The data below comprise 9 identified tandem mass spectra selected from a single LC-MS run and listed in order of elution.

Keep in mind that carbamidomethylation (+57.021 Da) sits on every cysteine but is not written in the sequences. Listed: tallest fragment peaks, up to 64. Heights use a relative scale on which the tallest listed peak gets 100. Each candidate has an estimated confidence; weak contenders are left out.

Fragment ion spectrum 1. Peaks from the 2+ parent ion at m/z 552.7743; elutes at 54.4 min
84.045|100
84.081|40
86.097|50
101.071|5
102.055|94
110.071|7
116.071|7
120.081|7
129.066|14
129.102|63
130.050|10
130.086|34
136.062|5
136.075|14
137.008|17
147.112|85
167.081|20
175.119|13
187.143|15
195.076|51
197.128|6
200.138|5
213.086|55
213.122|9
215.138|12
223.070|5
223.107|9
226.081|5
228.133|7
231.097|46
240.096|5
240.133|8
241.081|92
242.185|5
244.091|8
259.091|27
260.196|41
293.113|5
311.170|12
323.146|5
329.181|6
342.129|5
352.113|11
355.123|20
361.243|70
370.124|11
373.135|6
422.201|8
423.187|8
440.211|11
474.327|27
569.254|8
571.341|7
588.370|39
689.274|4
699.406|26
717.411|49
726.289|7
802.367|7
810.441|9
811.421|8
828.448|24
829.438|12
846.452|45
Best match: EEEENLTLK - 99%
Modifications: none; Matched intensity: 75%; From protein: Cx9C motif-containing protein 4 (MTCP1NB, F6QM91); Protein positions: 56-64; Species: Macaca mulatta; Order not fixed by the main ion series: none
Interpreted peaks:
imm. E-18 84.05
imm. K-17 84.08
imm. L/I 86.10
a1 102.06
y1-18 129.10
y1-17 130.09
y1 147.11
LT-28 internal 187.14
LT-18 internal 197.13
NL-28 internal 200.14
LT internal 215.14
EN-18 internal 226.08
NL internal 228.13
a2 231.10
b2-18 241.08
y2-18 242.19
EN internal 244.09
b2 259.09
y2 260.20
NLT-18 internal 311.17
NLT internal 329.18
EEN-18 internal 355.12
y3 361.24
b3-18 370.12
EEN internal 373.14
y4 474.33
y5-17 571.34
y5 588.37
y6-18 699.41
y6 717.41
b6-18 726.29
y7-18 828.45
y7 846.45

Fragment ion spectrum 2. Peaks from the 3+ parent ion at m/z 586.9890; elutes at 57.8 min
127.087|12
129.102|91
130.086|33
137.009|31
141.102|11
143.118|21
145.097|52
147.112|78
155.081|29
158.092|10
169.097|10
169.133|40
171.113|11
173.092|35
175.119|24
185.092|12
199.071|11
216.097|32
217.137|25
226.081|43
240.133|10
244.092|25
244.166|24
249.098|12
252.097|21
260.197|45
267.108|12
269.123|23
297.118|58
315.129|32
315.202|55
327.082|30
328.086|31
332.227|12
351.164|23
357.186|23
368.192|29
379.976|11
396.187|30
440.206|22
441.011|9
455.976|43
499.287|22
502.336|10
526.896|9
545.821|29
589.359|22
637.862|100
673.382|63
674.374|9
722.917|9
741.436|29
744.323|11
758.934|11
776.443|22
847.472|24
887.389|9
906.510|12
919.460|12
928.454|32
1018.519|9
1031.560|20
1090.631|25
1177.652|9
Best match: ENAVAPSPVRAPAPSPAK - 99%
Modifications: none; Matched intensity: 44%; Order not fixed by the main ion series: E1-N2, P6-S7, P8-A13, P14-S15, P16-A17
Interpreted peaks:
y1-18 129.10
y1-17 130.09
y1 147.11
a2 216.10
b2-18 226.08
APA internal 240.13
b2 244.09
b3-18 297.12
b3 315.13
y3 315.20
b4-18 396.19
y5 499.29
y11(2+) 545.82
y13(2+) 637.86
y14(2+) 673.38
y15(2+) 722.92
y11 1090.63

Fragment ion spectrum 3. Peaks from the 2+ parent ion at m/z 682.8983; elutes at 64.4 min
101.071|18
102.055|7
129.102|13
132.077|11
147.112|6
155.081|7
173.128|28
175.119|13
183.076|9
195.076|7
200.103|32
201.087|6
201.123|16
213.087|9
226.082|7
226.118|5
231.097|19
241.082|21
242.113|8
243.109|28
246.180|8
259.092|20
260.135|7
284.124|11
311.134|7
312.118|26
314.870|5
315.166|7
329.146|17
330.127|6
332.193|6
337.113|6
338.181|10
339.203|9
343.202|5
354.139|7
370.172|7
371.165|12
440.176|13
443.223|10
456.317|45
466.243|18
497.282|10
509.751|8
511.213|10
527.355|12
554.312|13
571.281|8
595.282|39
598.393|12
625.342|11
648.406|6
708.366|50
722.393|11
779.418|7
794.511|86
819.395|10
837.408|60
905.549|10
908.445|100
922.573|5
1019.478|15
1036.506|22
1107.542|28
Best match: TVNQQPVAAPIVK - 99%
Modifications: none; Matched intensity: 29%; Order not fixed by the main ion series: T1-V2, P6-V7, P10-I11
Interpreted peaks:
imm. Q 101.07
y1-18 129.10
y1 147.11
a2 173.13
b2 201.12
y2 246.18
b3 315.17
PVAA internal 339.20
NQQ internal 371.17
b4 443.22
y4 456.32
y5 527.36
b5 571.28
y6 598.39
y8 794.51
y9-17 905.55
y9 922.57

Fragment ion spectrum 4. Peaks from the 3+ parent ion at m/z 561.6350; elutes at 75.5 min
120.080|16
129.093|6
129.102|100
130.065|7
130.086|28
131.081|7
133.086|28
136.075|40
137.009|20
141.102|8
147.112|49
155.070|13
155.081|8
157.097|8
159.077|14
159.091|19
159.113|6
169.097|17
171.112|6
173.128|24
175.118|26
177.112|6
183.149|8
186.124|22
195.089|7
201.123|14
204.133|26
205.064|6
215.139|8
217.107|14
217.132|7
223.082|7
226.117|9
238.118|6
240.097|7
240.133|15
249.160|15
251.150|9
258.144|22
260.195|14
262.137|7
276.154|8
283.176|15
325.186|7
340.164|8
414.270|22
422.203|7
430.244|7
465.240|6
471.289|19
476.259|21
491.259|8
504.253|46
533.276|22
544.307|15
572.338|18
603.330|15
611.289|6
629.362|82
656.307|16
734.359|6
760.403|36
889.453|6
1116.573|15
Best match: NPQVKPASTMGTGPLGK - 99%
Modifications: none; Matched intensity: 41%; Order not fixed by the main ion series: N1-Q3, V4-K5, P6-T9
Interpreted peaks:
y1-18 129.10
y1-17 130.09
y1 147.11
y3(2+) 159.11
y2-18 186.12
y2 204.13
PQV internal 325.19
b3 340.16
y4 414.27
b4-17 422.20
y5 471.29
y6 572.34
y7 629.36
y8 760.40
y12 1116.57

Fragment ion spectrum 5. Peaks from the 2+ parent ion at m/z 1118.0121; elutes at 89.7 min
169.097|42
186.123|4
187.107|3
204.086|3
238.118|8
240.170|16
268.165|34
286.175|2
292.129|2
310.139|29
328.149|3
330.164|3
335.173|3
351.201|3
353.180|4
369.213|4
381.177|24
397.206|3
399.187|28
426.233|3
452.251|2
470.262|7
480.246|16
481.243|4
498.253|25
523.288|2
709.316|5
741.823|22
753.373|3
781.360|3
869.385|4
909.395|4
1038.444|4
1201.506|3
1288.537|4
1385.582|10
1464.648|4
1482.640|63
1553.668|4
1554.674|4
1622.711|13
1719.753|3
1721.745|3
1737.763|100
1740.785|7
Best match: ETPAVPSAPPSYEEATSGEGMK - 99%
Modifications: none; Matched intensity: 88%; Order not fixed by the main ion series: E1-P3, P6-S7, E14-A15, T16-E19, G20-K22
Interpreted peaks:
PA internal 169.10
PAV internal 268.17
b3-18 310.14
b3 328.15
y3 335.17
PSAP internal 353.18
TPAV internal 369.21
b4-18 381.18
b4 399.19
PAVPS internal 452.25
a5 470.26
b5-18 480.25
b5 498.25
PAVPSA internal 523.29
y7 709.32
y14(2+) 741.82
b8 753.37
y17(2+) 869.39
y9 909.40
y10 1038.44
y11 1201.51
y12 1288.54
y13 1385.58
y14-18 1464.65
y14 1482.64
y15 1553.67
y15 13C 1554.67
y16-18 1622.71
y17-18 1719.75
y17 1737.76

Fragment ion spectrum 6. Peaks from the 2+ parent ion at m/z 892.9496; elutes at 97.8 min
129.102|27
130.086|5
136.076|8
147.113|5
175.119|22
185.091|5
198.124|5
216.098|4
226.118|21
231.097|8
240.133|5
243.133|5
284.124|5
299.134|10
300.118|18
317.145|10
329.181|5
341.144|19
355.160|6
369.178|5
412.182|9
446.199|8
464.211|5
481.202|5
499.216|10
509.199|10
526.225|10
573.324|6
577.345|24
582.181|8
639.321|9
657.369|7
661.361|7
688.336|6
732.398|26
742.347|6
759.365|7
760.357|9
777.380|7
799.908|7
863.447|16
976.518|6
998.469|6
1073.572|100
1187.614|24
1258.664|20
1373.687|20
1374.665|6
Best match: VSPQDANPLMANGTLTR - 99%
Modifications: none; Matched intensity: 54%; Order not fixed by the main ion series: V1-S2, P3-Q4, N12-T16
Interpreted peaks:
y1 175.12
SP internal 185.09
PQ-28 internal 198.12
PQ internal 226.12
PQD internal 341.14
PQDA internal 412.18
PQDAN internal 526.23
y6 661.36
y7 732.40
y15(2+) 799.91
y8 863.45
y9 976.52
y10 1073.57
y11 1187.61
y12 1258.66
y13 1373.69

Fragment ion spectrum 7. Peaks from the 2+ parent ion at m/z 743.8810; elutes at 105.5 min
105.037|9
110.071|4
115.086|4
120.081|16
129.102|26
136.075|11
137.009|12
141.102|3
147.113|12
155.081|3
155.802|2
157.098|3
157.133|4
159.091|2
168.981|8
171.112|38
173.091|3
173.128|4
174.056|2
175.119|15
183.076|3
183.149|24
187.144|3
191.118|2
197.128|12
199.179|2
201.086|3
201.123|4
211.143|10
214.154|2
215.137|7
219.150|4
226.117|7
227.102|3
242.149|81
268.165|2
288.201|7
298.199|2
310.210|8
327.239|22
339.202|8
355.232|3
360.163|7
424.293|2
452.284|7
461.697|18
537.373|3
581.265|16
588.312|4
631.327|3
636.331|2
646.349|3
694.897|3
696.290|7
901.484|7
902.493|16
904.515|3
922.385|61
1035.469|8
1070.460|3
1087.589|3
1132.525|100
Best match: LGALPLPEDNYER - 99%
Modifications: none; Matched intensity: 65%; Order not fixed by the main ion series: L1-G2, P7-E8, N10-E12
Interpreted peaks:
imm. Y 136.08
b2 171.11
y1 175.12
LP-28 internal 183.15
LP internal 211.14
a3 214.15
PE internal 227.10
b3 242.15
a4 327.24
GALP internal 339.20
b4 355.23
a5 424.29
b5 452.28
y7(2+) 461.70
y4 581.27
y5 696.29
y7 922.39
y8 1035.47
y9 1132.53

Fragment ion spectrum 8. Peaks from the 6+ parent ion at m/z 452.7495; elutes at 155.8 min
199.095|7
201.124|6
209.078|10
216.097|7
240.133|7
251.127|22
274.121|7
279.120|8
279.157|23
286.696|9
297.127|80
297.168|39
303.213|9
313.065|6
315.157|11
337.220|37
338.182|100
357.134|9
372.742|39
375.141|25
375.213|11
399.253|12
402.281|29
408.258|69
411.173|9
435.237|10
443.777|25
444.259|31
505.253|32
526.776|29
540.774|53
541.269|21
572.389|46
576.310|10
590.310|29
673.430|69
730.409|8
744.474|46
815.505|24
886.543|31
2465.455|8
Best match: TKEQASHLGGAVFSGAGNIAAATGLVKR - 90%
Modifications: none; Matched intensity: 64%; Order not fixed by the main ion series: T1-G10, F13-I19, G24-L25, K27-R28
Interpreted peaks:
SGA internal 216.10
y5(2+) 286.70
y2 303.21
y6(2+) 337.22
SHL internal 338.18
y7(2+) 372.74
y8-18(2+) 399.25
y3 402.28
y8(2+) 408.26
y9(2+) 443.78
b10(2+) 505.25
b11(2+) 540.77
b5-17 541.27
y5 572.39
b12(2+) 590.31
y6 673.43
y7 744.47
y8 815.51
y9 886.54

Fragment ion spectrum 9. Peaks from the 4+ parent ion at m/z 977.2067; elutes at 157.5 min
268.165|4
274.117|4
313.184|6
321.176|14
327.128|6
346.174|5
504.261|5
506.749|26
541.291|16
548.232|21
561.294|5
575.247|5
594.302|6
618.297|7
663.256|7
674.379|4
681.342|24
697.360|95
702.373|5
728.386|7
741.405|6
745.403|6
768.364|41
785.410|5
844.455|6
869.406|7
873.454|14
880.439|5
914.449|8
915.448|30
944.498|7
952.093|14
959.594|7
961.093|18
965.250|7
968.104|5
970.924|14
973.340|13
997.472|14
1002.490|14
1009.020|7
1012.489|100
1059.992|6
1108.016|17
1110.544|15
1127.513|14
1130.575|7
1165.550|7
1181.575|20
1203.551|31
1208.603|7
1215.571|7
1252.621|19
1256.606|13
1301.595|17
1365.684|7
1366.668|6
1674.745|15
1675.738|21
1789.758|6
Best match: NDPFTSDPFMKNPSLPSKLDPFESSDPFSSSSVSSK - 90%
Modifications: none; Matched intensity: 48%; From protein: Epidermal growth factor receptor substrate 15-like 1 (EPS15L1, F6SR49); Protein positions: 684-719; Species: Macaca mulatta; Order not fixed by the main ion series: N1-P3, F4-T5, S6-N12, P13-L15, P16-K18, P21-E23, S31-V33, S34-K36
Interpreted peaks:
PSK internal 313.18
y3 321.18
b3 327.13
PFT internal 346.17
PFMK internal 504.26
y10(2+) 506.75
PFTSD internal 548.23
b5 575.25
y6 594.30
PFESSD internal 663.26
y7 681.34
y8 768.36
y9 915.45
b18(2+) 1002.49
y10 1012.49
y21(2+) 1108.02
y11 1127.51
y24(2+) 1256.61
y13 1301.60
y16 1674.75
y16 13C 1675.74
y17 1789.76
Looks chimeric with: AALEGFLAALQGDPPQAER, charge 2, m/z 977.51; its peaks: y6 697.36, b9 844.46, y8 869.41, y9 997.47, y10 1110.54, y12 1252.62

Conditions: Species listed for the study: Macaca mulatta and Rattus norvegicus. Sample details: material: dorsolateral prefrontal cortex; time: 25.3 years of age; age group: aged; extract: heat-stable fraction, total lysate (unenriched). Digest: trypsin. For these measurements the instrument was Q Exactive.